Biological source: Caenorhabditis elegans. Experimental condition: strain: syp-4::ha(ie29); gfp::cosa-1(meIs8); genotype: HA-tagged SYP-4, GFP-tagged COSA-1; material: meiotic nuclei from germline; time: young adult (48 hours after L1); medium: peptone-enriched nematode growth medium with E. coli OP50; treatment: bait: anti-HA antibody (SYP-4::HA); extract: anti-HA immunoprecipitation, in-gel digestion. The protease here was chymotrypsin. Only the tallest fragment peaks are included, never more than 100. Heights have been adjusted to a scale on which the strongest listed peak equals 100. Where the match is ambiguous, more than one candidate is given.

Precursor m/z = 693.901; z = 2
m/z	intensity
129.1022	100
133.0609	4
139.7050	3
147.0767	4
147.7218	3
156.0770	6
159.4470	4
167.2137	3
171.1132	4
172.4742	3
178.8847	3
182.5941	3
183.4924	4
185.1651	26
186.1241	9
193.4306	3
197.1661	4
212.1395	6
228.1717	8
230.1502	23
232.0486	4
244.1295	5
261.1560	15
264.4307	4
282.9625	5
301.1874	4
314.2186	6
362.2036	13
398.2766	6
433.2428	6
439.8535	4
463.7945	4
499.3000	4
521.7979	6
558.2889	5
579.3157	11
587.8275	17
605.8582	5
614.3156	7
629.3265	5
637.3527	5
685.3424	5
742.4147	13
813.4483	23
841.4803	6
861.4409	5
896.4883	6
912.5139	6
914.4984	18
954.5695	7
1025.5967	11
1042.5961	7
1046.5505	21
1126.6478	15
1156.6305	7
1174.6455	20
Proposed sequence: IVKGKEDALATKN
Assignment confidence: 99%
PTMs: none; Molecular formula: C60H107N17O20; Calculated monoisotopic mass: 1385.7878 Da; Share of listed intensity explained: 38%; Backbone bonds with an ion: 9 of 12; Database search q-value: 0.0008; From protein: rRNA 2'-O-methyltransferase fibrillarin (fib-1, Q22053); Location: 129-141; Organism: Caenorhabditis elegans; Termini: one end was not made by the enzyme; Order taken from the database: I1-V2, E6-A8
Marked peaks: 133.0609 y1 | 185.1651 a2 | 244.1295 y2-NH3 | 261.1560 y2 | 301.1874 ATK internal | 314.2186 KGK internal | 362.2036 y3 | 398.2766 b4 | 433.2428 y4 | 579.3157 y11-NH3++ | 587.8275 y11++ | 841.4803 b8 | 861.4409 y8 | 954.5695 b9 | 1025.5967 b10 | 1046.5505 y10 | 1126.6478 b11 | 1156.6305 y11-H2O | 1174.6455 y11